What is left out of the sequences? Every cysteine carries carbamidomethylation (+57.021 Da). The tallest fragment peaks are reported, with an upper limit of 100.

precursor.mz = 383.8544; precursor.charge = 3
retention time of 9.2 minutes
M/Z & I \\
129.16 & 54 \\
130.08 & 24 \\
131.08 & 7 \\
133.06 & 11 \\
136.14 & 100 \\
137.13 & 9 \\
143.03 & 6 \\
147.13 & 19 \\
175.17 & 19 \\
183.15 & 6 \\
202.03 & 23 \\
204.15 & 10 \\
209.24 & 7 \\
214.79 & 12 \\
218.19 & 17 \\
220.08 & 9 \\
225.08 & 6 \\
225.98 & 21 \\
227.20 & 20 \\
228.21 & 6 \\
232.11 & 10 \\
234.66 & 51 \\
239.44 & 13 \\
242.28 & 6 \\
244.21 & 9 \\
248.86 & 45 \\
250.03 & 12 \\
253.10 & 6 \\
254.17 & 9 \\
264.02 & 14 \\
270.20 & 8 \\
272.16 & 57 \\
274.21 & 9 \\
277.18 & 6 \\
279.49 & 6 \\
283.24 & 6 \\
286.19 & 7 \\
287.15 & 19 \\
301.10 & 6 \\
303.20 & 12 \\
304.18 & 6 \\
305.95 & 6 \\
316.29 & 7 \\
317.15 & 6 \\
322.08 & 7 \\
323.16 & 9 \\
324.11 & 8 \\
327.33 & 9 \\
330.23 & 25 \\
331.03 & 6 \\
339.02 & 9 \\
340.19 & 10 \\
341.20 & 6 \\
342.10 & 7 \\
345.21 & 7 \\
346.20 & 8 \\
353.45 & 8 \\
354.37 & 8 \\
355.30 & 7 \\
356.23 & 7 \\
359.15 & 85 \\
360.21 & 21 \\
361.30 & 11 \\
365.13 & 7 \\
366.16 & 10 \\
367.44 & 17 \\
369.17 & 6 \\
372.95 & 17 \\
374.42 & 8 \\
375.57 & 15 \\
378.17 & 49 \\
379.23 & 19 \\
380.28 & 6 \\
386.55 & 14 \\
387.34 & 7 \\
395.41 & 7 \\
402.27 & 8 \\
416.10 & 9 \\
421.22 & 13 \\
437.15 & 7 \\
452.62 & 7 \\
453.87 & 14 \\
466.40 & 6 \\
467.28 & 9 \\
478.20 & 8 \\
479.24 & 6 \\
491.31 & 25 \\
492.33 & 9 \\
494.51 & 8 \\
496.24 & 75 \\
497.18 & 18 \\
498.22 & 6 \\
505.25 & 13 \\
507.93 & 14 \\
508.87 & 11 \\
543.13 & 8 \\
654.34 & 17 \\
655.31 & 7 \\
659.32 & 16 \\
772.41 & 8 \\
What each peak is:
147.13 → y1 +K
218.19 → y2 +A
378.17 → y3 +C
491.31 → y4 +I
654.34 → y5 +Y
453.87 → y7^2 +DH
244.21 → b2 +RS
359.15 → b3 +D
496.24 → b4 +H
248.86 → b4^2
659.32 → b5 +Y
330.23 → b5^2
772.41 → b6 +I
478.20 → b4-H2O
129.16 → a1 or y1-H2O
136.14 → Y immonium
492.33 → y4 M+1
655.31 → y5 M+1
Peptide matches: {"RSDHYICAK": 0.99}
Modified residues: only the fixed ones
Error: +1.5 ppm
Intensity explained: 39%
Neutral mass: 1148.541 Da
Termini: one end was not made by the enzyme
Order not shown by the fragments: R1-S2

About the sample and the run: Sample species: Sus scrofa domesticus. Conditions of this sample: strain: Duroc; material: seminal plasma extracellular vesicles; method: nano-LC C18, Orbitrap Fusion Lumos, positive mode, data-dependent acquisition. Enzyme: trypsin. The experiment used HCD for fragmentation. Expect fragment mass errors of up to 0.5 m/z.